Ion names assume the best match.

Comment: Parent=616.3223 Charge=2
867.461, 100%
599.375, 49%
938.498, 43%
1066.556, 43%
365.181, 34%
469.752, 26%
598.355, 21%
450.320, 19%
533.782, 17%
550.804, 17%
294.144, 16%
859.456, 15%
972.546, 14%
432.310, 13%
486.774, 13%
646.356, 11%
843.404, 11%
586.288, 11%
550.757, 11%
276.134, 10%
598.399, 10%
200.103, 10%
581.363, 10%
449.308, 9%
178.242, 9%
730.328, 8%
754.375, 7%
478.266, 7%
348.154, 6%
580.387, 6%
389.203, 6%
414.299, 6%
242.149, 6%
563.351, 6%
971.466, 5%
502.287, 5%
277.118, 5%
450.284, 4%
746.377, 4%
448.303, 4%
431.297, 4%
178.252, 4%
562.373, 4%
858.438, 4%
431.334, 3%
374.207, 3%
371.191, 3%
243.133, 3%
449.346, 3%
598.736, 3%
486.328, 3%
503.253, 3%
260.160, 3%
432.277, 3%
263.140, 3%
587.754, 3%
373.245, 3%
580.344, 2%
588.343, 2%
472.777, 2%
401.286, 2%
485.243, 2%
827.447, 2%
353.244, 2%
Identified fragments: int. AQ = 200.103; y2-H2O = 276.134; y2-NH3 = 277.118; y2 = 294.144; y3-NH3 = 348.154; y3 = 365.181; b3 = 374.207; y4 = 478.266; b5 = 586.288; y6 = 646.356; b7 = 754.375; y8 = 858.438; b8 = 867.461; b9 = 938.498; b10 = 1066.556
Potential peptides:
- LPYPDPAIAQF [high, 99%]
Chemical formula: C60H86N12O16
Intensity explained: 44%
Bond coverage: 6 of 10
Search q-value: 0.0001
Protein: Heat shock 70 kDa protein 4 (HSPA4, P34932)
Protein's organism: Homo sapiens

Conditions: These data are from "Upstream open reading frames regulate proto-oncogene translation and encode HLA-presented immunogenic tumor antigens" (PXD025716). Taxon: Homo sapiens. Sample details: material: CD34-enriched hematopoietic progenitor cells from mobilized blood; clinical group: benign (no hematological malignancy); extract: HLA class I peptides (W6/32 immunoaffinity); method: nano-LC-MS/MS, Orbitrap Fusion Lumos, CID, positive. There was no protease digestion in this experiment. Spectra were acquired by CID fragmentation.